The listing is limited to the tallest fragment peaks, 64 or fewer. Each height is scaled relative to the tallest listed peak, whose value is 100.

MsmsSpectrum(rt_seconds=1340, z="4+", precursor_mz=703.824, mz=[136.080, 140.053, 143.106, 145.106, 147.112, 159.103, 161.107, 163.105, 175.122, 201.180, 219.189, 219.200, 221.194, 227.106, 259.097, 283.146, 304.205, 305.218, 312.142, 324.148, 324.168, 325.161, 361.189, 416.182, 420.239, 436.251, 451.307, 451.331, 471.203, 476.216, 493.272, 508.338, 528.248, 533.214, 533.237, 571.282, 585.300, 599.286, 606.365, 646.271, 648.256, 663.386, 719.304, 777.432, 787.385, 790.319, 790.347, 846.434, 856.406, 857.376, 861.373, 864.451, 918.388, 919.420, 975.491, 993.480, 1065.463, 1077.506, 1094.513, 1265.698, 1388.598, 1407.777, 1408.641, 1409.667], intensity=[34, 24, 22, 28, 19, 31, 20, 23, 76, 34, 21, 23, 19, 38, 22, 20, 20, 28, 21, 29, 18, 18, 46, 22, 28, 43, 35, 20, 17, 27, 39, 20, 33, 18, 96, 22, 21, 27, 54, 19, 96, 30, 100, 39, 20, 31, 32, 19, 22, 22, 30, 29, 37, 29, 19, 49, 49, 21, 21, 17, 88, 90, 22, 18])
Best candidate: (+304.21)-MGLGNSETQGEP(+15.99)PEFGAAADGDADR 45% or (+304.21)-MGLGNSETQGEPP(+15.99)EFGAAADGDADR 45%
The site of the modification is ambiguous.
Species: Arachis hypogaea
Identified fragments, taking the likeliest candidate: 175.122 -> y_1; 361.189 -> y_3; 416.182 -> internal-ETQG; 436.251 -> b_1; 476.216 -> y_4; 493.272 -> b_2; 533.237 -> y_5; 606.365 -> b_3; 646.271 -> y_13(2+); 648.256 -> y_6; 663.386 -> b_4; 719.304 -> y_7; 777.432 -> b_5; 790.319 -> y_8; 846.434 -> b_6-18; 861.373 -> y_9; 864.451 -> b_6; 918.388 -> y_10; 975.491 -> b_7-18; 993.480 -> b_7; 1065.463 -> y_11; 1077.506 -> b_8-17; 1408.641 -> b_11

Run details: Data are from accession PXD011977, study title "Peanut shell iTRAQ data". Source species: Arachis hypogaea. The sample: run type: fraction series; material: shell; extract: high-pH reversed-phase peptide fraction; itraq channels: mixed treatment conditions. Protein digestion was performed with trypsin. Spectrometer: TripleTOF 5600.